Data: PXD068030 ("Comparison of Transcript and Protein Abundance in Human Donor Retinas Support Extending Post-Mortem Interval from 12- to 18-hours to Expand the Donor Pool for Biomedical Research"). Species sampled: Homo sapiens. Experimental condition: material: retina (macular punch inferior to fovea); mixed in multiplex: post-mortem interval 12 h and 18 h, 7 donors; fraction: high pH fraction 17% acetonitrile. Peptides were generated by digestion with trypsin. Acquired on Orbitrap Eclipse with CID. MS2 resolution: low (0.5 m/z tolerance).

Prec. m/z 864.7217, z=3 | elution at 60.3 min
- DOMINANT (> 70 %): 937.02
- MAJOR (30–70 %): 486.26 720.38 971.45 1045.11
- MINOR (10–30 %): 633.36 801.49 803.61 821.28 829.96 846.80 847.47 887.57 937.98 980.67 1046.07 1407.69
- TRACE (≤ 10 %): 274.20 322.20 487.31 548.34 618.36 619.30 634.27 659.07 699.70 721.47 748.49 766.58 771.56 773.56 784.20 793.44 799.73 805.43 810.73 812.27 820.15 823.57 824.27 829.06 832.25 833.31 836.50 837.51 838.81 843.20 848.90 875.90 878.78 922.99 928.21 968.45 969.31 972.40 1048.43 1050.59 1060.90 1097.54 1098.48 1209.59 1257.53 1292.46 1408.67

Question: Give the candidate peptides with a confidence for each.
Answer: [TMTpro]-DQAGEYEC[Carbamidomethyl]SAENDVSFPDVR
Confidence: 0.99

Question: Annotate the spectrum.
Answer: 274.20 [y2], 486.26 [y4], 487.31 [y4 M+1], 548.34 [b2], 633.36 [y5], 634.27 [y5 M+1], 720.38 [y6], 721.47 [y6 M+1], 748.49 [y13^2], 801.49 [y7-18], 805.43 [b5], 829.96 [b12^2], 887.57 [b13^2], 937.02 [b14^2], 968.45 [b6], 969.31 [b6 M+1], 971.45 [b15-18^2], 980.67 [b15^2], 1045.11 [b16-18^2], 1048.43 [y9], 1097.54 [b7], 1098.48 [b7 M+1], 1209.59 [b19^2], 1257.53 [b8]

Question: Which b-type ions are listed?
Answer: b2, b5, b6, b7, b8, b12, b13, b14, b15 and b19.

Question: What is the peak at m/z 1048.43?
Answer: m/z 1048.43: y9, the last 9 residues (NDVSFPDVR), charge 1+.